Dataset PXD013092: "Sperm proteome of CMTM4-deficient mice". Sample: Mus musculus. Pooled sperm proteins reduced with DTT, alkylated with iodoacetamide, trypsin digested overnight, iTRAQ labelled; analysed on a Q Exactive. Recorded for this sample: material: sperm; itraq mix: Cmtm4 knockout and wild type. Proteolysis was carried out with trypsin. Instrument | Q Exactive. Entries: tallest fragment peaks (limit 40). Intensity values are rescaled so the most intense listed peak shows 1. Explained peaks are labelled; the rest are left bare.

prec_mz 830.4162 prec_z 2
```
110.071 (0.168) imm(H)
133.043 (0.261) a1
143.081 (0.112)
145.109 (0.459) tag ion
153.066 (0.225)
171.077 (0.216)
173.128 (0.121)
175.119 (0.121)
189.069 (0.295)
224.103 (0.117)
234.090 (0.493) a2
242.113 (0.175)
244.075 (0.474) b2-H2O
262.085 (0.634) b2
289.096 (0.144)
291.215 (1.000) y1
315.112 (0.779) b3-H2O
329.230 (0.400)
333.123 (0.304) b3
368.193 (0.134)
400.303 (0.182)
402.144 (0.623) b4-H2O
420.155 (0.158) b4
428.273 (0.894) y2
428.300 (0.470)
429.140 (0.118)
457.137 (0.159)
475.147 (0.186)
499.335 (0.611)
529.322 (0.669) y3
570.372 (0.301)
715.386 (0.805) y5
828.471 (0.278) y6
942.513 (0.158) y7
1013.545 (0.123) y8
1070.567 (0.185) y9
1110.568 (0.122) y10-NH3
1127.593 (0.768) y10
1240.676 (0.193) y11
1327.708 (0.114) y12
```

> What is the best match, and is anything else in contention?
C[Carbamidomethyl]TASLGGANLGETHK[iTRAQ4plex] 99%

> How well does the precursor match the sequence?
Calculated m/z: 830.4157; error: +0.6 ppm.

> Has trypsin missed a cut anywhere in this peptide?
No missed cleavages.

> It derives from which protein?
CUB and zona pellucida-like domain-containing protein 1 (Cuzd1, P70412), residues 32 to 46.